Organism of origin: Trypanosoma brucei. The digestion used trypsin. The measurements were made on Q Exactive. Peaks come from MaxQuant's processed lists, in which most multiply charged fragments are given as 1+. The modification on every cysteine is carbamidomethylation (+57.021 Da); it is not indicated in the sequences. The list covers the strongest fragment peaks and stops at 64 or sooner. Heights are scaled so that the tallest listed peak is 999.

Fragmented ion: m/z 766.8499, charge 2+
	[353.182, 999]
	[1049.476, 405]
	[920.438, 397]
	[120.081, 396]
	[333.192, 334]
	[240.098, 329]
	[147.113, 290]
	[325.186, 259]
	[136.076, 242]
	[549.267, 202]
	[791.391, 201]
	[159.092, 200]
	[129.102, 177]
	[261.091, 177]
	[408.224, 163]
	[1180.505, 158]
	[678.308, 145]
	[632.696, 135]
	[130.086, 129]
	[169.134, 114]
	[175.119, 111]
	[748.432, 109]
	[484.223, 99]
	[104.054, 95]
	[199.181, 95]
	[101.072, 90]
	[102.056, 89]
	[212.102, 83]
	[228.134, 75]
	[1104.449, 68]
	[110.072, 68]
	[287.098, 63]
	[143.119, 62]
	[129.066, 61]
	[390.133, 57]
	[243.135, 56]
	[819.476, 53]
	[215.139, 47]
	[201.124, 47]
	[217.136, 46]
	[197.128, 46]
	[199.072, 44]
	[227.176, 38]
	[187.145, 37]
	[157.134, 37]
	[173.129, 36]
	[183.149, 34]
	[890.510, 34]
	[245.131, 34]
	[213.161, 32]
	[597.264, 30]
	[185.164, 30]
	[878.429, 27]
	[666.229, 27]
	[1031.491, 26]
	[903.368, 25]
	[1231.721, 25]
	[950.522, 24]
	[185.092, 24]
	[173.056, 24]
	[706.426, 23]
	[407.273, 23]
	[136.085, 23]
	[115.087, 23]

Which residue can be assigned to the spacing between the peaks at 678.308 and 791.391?
The distance between the peaks is 113.083, which fits the residue mass of leucine or isoleucine (L/I), 113.084.

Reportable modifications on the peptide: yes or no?
Yes, it carries cyclisation to pyroglutamate on the N-terminus.

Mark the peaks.
y_1 = 147.113 | y_2 = 333.192 | y_4 = 549.267 | y_5 = 678.308 | y_6 = 791.391 | y_7 = 920.438 | y_8 = 1049.476 | y_9 = 1180.505 | b_2 = 240.098 | b_3 = 353.182 | b_4 = 484.223 | y_1-H2O = 129.102 | y_1-NH3 = 130.086 | a_2 = 212.102 | a_3 = 325.186 | int. EL-CO = 215.139 | int. LM-CO = 217.136 | int. EL = 243.135 | int. LM = 245.131 | int. ME = 261.091 | int. MEE = 390.133 | Q immonium = 101.072 | E immonium = 102.056 | M immonium = 104.054 | W immonium = 159.092

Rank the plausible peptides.
(-17.03)-QQLMEELESEWK - 0.99